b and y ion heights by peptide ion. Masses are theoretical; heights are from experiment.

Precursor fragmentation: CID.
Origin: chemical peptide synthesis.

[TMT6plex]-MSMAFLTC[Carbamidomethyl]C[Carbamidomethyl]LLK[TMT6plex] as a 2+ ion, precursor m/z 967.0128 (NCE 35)
361.2107 21 b1
376.2757 62 y1
448.2427 29 b2
489.3598 32 y2
512.2800 1 y6++
579.2832 41 b3
602.4438 16 y3
650.3203 67 b4
677.8749 2 y9++
762.4745 36 y4
797.3887 100 b5
910.4728 78 b6
922.5052 56 y5
1011.5204 31 b7
1023.5529 89 y6
1136.6370 71 y7
1171.5511 13 b8
1283.7053 79 y8
1331.5818 16 b9
1354.7424 43 y9
1444.6659 26 b10
1485.7830 17 y10
1557.7499 45 b11
1572.8149 40 y11

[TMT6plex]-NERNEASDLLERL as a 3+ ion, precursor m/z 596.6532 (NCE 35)
288.2030 12 y2
315.1821 12 b3++
344.2131 4 b1
372.2035 8 b4++
417.2456 4 y3
423.2400 8 y7++
436.7248 32 b5++
472.2434 8 b6++
473.2557 16 b2
515.7594 4 b7++
530.3297 28 y4
573.2729 100 b8++
580.3013 16 y10++
629.3568 20 b3
643.4138 60 y5
658.3519 20 y11++
686.3569 44 b10++
743.3998 4 b4
750.8782 68 b11++
758.4407 12 y6
845.4727 12 y7
916.5098 16 y8

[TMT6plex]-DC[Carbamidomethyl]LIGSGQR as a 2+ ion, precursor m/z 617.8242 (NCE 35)
175.1190 4 y1
303.1775 2 y2
309.1719 1 y6++
345.1971 52 b1
360.1990 6 y3
447.2310 8 y4
504.2525 39 y5
505.2278 69 b2
730.4206 24 y7
731.3959 100 b4
788.4174 35 b5
875.4494 27 b6
890.4512 78 y8
932.4709 17 b7
1060.5294 33 b8

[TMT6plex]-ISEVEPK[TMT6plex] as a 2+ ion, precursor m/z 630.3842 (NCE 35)
343.2543 19 b1
376.2757 11 y1
430.2863 8 b2
473.3285 100 y2
559.3289 33 b3
602.3711 23 y3
658.3973 20 b4
701.4395 21 y4
787.4399 72 b5
830.4821 7 y5
884.4927 5 b6
917.5141 40 y6

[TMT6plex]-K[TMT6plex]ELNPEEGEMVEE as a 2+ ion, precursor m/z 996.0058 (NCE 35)
585.3502 9 b6++
587.4281 4 b1
636.2545 3 y5
649.8715 26 b7++
678.3822 10 b8++
716.4707 5 b2
742.9035 79 b9++
808.4237 100 b10++
822.3186 1 y7
829.5547 7 b3
857.9579 78 b11++
922.4792 55 b12++
943.5977 36 b4
1048.4139 11 y9
1169.6930 8 b6
1298.7356 11 b7
1355.7571 2 b8
1484.7997 5 b9
1615.8402 2 b10
1714.9086 1 b11

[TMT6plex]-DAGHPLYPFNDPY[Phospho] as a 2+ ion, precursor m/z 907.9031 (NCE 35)
345.1971 16 b1
359.1003 72 y2
410.7294 7 b6++
416.2343 6 b2
473.2557 13 b3
474.1272 22 y3
492.2610 3 b7++
588.1701 3 y4
610.3146 100 b4
614.3217 3 b9++
671.3431 8 b10++
671.7788 5 y10++
700.2896 3 y11++
707.3674 2 b5
728.8566 39 b11++
735.2385 10 y5
735.8081 2 y12++
777.3829 8 b12++
820.4515 28 b6
832.2913 69 y6
983.5148 100 b7
995.3546 16 y7
1080.5675 2 b8
1108.4387 2 y8
1205.4915 20 y9
1227.6360 7 b9
1341.6790 11 b10
1342.5504 5 y10
1399.5719 2 y11
1456.7058 73 b11
1470.6090 5 y12

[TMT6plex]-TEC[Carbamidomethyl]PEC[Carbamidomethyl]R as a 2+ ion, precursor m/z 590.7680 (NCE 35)
175.1190 9 y1
281.1261 2 y4++
331.2179 10 b1
335.1496 71 y2
361.1414 3 y5++
460.2605 26 b2
464.1922 2 y3
561.2449 39 y4
620.2911 35 b3
717.3439 2 b4
721.2756 34 y5
846.3865 100 b5
850.3182 8 y6
1006.4171 11 b6

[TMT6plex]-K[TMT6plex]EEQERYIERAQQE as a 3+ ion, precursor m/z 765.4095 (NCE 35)
276.1190 1 y2
294.2177 1 b1++
358.7390 6 b2++
423.2603 7 b3++
475.2147 1 y4
487.2896 6 b4++
551.8109 8 b5++
587.4281 16 b1
596.8071 36 y9++
629.8615 19 b6++
631.3158 40 y5
661.3284 5 y10++
711.3931 17 b7++
716.4707 100 b2
725.3577 55 y11++
767.9351 4 b8++
789.8790 46 y12++
832.4564 36 b9++
845.5133 26 b3
854.4003 6 y13++
873.4424 9 y7
910.5070 6 b10++
946.0255 6 b11++
973.5718 6 b4
1010.0548 3 b12++
1036.5059 22 y8
1074.0841 1 b13++
1102.6145 14 b5
1192.6069 1 y9

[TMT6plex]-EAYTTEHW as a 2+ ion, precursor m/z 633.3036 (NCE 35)
205.0972 2 y1
342.1561 16 y2
359.2128 5 b1
418.6823 2 y6++
430.2499 8 b2
454.2009 2 y7++
471.1987 4 y3
531.2587 100 b7++
572.2463 5 y4
593.3132 11 b3
673.2940 3 y5
694.3609 7 b4
795.4086 11 b5
836.3574 1 y6
907.3945 5 y7
924.4512 80 b6
1061.5101 8 b7

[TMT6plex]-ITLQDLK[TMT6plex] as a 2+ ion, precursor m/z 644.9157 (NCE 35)
343.2543 32 b1
366.7263 11 y4++
376.2757 100 y1
444.3019 4 b2
473.7922 7 y6++
489.3598 31 y2
557.3860 11 b3
604.3867 11 y3
732.4453 5 y4
800.4716 37 b5
845.5294 1 y5
913.5556 40 b6
946.5771 44 y6

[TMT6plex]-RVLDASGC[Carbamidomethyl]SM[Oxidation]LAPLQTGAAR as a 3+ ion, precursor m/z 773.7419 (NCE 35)
357.2290 10 b4++
407.2325 5 y8++
588.3057 5 b9++
603.3209 5 y6
661.8234 20 b10++
713.4507 10 b4
718.3654 30 b11++
753.8839 100 b12++
802.4103 5 b13++
813.4577 60 y8
884.4948 15 y9
973.5055 5 b16++
997.5789 10 y10